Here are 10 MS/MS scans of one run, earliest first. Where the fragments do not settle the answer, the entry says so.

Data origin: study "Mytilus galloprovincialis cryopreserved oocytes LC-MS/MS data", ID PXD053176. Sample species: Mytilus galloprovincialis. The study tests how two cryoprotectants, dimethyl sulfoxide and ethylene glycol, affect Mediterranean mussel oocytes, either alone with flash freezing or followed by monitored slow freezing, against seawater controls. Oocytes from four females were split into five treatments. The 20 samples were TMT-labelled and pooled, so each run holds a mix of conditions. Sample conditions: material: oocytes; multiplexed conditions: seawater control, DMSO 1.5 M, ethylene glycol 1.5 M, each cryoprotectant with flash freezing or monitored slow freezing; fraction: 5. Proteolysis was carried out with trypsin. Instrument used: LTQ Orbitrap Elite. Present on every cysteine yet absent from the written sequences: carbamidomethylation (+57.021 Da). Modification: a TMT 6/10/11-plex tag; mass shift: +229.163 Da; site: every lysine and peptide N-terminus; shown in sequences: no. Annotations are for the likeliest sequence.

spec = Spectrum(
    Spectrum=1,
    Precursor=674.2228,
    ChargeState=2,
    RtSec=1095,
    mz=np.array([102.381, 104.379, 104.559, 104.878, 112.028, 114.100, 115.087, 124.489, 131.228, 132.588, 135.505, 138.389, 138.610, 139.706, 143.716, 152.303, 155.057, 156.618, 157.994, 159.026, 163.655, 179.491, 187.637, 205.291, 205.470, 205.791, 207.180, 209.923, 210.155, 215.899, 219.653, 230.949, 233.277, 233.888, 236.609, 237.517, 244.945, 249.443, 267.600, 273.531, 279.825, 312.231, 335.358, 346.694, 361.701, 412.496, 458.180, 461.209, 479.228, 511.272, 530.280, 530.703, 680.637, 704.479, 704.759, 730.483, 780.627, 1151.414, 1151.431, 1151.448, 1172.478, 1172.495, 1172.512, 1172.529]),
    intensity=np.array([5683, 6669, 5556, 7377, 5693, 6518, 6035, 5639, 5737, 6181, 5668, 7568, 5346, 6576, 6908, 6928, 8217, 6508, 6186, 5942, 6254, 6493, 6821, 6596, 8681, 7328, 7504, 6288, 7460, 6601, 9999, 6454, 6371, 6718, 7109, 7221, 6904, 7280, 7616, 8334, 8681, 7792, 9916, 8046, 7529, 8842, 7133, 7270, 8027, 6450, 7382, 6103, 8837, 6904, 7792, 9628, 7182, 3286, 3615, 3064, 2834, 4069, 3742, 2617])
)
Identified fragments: none
Ranked matches: unassigned
Measured neutral mass: 1346.431 Da

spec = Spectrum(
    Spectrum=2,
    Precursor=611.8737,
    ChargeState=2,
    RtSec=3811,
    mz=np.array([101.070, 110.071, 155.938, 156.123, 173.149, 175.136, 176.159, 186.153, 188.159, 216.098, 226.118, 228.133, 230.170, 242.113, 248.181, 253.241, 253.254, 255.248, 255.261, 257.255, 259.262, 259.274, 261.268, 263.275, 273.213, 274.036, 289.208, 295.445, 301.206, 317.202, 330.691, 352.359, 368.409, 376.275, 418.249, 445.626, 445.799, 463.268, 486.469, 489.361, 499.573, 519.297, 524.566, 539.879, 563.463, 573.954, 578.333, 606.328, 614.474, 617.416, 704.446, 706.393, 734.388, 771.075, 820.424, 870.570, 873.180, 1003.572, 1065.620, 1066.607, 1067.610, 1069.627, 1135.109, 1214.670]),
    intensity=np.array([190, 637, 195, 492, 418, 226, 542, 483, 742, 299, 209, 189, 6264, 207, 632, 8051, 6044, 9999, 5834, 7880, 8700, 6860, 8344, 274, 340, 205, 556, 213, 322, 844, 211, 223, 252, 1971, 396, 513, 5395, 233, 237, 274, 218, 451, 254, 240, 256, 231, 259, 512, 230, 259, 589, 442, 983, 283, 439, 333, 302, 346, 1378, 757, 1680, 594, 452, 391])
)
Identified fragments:
230.170,cleaved tag
376.275,y1
734.388,b5
317.202,b1
704.446,y4
289.208,a1
606.328,b4
519.297,b3
706.393,a5
418.249,b2
489.361,y2
578.333,a4
617.416,y3
101.070,Imm-Q
Ranked matches:
1. STTSQLK | moderate
Measured neutral mass: 1221.733 Da

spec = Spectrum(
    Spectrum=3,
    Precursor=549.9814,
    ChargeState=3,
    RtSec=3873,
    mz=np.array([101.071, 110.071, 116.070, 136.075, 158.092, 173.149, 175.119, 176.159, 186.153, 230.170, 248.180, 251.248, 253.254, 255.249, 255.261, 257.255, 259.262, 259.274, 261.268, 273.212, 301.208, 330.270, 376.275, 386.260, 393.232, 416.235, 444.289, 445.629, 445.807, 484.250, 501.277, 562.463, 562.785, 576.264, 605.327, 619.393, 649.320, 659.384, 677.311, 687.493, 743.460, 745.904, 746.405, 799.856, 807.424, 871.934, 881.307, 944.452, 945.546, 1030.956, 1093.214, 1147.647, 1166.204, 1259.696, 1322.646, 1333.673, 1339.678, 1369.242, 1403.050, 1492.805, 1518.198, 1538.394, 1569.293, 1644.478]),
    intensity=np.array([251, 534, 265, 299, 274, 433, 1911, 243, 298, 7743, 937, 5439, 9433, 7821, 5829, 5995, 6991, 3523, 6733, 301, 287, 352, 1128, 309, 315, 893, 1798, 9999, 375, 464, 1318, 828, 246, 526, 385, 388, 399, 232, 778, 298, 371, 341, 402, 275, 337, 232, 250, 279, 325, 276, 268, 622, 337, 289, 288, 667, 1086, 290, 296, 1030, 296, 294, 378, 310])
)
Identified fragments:
230.170,cleaved tag
175.119,y1
501.277,y4
416.235,b2
677.311,b4
1147.647,b6
576.264,b3
484.250,y4-NH3
649.320,a4
273.212,a1
301.208,b1
158.092,y1-NH3
101.071,Imm-Q
Ranked matches:
1. ADCTLKPTQR | moderate
Measured neutral mass: 1646.922 Da

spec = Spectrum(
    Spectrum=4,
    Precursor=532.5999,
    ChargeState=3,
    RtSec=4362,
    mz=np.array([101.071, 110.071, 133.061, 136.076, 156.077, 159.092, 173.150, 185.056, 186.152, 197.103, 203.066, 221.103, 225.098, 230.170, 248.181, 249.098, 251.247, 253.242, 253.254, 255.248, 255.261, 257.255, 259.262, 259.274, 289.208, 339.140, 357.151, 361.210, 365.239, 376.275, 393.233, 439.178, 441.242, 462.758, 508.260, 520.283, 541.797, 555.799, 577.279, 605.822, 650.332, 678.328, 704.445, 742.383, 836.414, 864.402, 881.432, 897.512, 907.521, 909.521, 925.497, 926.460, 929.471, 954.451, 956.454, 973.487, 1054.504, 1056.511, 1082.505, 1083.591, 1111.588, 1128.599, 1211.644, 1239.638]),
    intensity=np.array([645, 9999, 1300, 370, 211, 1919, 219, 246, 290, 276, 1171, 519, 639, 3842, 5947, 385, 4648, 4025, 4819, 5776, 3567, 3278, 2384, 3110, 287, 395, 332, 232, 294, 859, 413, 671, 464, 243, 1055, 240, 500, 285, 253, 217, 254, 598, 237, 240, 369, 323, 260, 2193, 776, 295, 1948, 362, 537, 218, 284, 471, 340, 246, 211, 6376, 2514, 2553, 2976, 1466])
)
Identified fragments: none
Ranked matches: no peptide assigned
Measured neutral mass: 1594.778 Da

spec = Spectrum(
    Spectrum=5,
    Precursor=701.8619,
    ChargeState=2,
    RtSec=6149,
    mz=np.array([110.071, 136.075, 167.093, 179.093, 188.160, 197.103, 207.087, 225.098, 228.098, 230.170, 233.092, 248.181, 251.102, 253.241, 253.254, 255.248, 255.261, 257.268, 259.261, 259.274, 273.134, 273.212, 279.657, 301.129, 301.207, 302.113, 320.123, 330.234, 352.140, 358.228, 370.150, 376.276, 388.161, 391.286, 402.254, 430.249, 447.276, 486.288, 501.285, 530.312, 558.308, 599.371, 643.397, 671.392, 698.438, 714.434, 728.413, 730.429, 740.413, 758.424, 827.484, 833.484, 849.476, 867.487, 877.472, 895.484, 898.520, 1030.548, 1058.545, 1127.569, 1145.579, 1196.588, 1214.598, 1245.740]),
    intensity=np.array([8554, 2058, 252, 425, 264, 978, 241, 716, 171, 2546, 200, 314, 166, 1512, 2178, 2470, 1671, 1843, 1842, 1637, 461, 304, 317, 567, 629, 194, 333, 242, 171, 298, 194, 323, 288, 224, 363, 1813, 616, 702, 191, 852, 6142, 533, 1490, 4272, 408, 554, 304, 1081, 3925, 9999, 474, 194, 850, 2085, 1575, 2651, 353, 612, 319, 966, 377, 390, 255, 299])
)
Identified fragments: none
Ranked matches: unidentified
Measured neutral mass: 1401.709 Da

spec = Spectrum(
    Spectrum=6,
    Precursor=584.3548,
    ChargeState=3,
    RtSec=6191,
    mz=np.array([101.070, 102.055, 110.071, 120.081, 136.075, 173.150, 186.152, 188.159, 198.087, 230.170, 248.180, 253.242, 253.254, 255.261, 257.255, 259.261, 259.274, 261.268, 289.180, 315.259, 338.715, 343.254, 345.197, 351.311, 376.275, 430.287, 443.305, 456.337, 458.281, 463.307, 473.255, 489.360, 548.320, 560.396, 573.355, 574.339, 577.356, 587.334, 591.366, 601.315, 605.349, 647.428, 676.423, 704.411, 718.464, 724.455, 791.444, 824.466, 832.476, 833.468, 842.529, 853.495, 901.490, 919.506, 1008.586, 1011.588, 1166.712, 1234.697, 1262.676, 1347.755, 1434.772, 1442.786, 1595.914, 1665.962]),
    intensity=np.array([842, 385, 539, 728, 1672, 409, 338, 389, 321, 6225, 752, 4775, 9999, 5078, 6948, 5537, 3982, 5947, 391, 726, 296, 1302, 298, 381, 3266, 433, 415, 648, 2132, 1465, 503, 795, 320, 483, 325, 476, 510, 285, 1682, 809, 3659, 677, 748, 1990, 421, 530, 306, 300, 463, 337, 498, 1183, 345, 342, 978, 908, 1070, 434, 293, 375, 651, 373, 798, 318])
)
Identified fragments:
230.170,cleaved tag
376.275,y1
136.075,Imm-Y
343.254,b1
853.495,b5-NH3
489.360,y2
315.259,a1
647.428,y4
456.337,b2
724.455,b4-NH3
560.396,y3
718.464,y5
102.055,Imm-E
Ranked matches:
1. IIREEYASALK | high
Modifications: only the fixed ones
Elemental formula: C74[13C]8H137N17[15N]2O22
Error: +1.8 ppm
Protein match: Mediator of RNA polymerase II transcription subunit 14 (MGAL_10B076769, A0A8B6BWL8)
Location: 655-665
Organism: Mytilus galloprovincialis
Measured neutral mass: 1750.043 Da

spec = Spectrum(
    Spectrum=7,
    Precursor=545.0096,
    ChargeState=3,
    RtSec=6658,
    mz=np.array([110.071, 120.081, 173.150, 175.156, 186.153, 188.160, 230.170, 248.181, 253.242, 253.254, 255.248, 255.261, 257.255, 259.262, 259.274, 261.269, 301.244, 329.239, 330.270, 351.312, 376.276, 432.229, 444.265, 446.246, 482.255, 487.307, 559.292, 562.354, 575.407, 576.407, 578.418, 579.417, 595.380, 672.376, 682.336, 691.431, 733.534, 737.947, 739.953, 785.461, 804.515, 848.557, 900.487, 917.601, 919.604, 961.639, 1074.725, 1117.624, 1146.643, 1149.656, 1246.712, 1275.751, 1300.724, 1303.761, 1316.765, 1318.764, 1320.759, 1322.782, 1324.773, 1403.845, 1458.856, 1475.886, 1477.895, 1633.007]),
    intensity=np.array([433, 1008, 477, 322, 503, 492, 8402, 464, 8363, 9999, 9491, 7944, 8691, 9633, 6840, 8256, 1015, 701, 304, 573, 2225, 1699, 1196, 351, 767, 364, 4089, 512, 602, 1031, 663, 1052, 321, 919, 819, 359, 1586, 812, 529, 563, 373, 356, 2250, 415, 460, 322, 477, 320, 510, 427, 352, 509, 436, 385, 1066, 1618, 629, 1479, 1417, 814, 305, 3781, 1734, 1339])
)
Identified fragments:
230.170,cleaved tag
559.292,b3
900.487,b6
376.276,y1
733.534,y2
1633.007,parent
444.265,b2
301.244,a1
672.376,b4
329.239,b1
785.461,b5
1074.725,y5
848.557,y3
961.639,y4
595.380,y6 2+
Ranked matches:
1. VDDILDKK | high
Modifications: only the fixed ones
Elemental formula: C65[13C]12H132N13[15N]3O21
Error: +0.2 ppm
Protein match: Fatty acid amide hydrolase 2 (MGAL_10B065968, A0A8B6C851)
Location: 108-115
Organism: Mytilus galloprovincialis
Measured neutral mass: 1632.007 Da

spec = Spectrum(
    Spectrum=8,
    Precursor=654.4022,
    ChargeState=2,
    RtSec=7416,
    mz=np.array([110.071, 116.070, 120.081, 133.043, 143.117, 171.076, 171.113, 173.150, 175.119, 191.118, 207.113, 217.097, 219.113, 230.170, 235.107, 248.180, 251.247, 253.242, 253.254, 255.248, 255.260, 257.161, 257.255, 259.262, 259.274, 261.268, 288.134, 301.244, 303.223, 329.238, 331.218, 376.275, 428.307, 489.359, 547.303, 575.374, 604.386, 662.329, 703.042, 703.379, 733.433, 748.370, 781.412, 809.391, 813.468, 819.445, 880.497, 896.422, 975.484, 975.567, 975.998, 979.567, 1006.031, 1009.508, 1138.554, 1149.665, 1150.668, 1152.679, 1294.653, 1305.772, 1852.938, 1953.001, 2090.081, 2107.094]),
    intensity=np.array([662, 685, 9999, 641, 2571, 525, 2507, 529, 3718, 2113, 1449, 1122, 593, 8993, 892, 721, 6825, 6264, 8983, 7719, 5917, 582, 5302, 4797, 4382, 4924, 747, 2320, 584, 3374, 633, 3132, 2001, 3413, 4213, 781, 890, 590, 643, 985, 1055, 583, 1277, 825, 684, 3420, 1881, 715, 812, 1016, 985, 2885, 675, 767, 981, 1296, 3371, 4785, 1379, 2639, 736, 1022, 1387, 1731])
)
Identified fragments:
120.081,Imm-F
230.170,cleaved tag
819.445,b5
489.359,y2
329.238,b1
376.275,y1
979.567,y6
301.244,a1
428.307,b2
880.497,y5
733.433,y4
604.386,y3
575.374,b3
Ranked matches:
1. VVFEDIK | high
Modifications: only the fixed ones
Elemental formula: C56[13C]8H104N10[15N]2O16
Error: -0.3 ppm
Protein match: Acylglycerol lipase (MGAL_10B057308, A0A8B6EYJ8)
Location: 132-138
Organism: Mytilus galloprovincialis
Measured neutral mass: 1306.790 Da

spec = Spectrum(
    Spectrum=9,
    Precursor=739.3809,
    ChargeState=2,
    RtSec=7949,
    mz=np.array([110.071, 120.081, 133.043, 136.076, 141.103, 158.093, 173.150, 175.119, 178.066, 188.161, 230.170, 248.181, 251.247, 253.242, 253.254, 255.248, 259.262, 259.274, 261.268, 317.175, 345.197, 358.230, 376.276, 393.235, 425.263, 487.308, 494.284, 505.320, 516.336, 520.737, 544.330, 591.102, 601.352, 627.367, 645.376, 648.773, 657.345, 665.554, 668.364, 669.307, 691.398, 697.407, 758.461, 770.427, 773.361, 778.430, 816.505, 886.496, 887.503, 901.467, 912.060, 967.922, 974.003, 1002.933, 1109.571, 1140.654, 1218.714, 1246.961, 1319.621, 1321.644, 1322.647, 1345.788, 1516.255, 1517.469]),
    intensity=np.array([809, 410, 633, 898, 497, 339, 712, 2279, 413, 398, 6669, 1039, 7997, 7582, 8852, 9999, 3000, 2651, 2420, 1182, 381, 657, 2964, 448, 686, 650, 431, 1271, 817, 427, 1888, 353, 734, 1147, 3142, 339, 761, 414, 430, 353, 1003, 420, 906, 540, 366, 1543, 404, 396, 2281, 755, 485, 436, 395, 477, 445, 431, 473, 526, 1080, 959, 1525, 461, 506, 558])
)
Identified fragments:
230.170,cleaved tag
175.119,y1
136.076,Imm-Y
657.345,b3
901.467,b5
770.427,b4
393.235,b1
494.284,b2
158.093,y1-NH3
Ranked matches:
1. YTYLMSLSDR | moderate
Measured neutral mass: 1476.747 Da

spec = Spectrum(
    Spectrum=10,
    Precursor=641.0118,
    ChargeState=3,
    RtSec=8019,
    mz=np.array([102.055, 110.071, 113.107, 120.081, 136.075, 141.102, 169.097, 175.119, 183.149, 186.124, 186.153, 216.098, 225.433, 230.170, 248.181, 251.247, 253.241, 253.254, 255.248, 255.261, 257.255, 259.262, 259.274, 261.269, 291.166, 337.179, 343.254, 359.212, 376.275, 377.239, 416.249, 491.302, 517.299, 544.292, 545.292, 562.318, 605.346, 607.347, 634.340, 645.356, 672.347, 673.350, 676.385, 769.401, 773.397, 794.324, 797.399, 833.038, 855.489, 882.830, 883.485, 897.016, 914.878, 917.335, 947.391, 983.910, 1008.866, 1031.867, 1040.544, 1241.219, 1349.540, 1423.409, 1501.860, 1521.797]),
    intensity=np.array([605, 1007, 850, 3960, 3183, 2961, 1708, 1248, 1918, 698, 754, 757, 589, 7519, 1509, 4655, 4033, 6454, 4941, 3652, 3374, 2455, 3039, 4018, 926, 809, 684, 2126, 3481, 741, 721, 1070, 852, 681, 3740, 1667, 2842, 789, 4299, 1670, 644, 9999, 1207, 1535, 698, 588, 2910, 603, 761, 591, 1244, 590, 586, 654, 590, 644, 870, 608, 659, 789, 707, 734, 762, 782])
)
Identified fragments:
673.350,b3
230.170,cleaved tag
120.081,Imm-F
545.292,b2
376.275,y1
605.346,y3
359.212,b1
645.356,a3
883.485,b5
676.385,y4
491.302,y2
517.299,a2
855.489,a5
773.397,y5-NH3
102.055,Imm-E
Ranked matches:
1. EWQPLFTNANDK | very high
Modifications: only the fixed ones
Elemental formula: C82[13C]8H135N19[15N]2O25
Error: -0.6 ppm
Protein match: carbamoyl-phosphate synthase (glutamine-hydrolyzing) (MGAL_10B013023, A0A8B6BPD6)
Location: 308-319
Organism: Mytilus galloprovincialis
Measured neutral mass: 1920.014 Da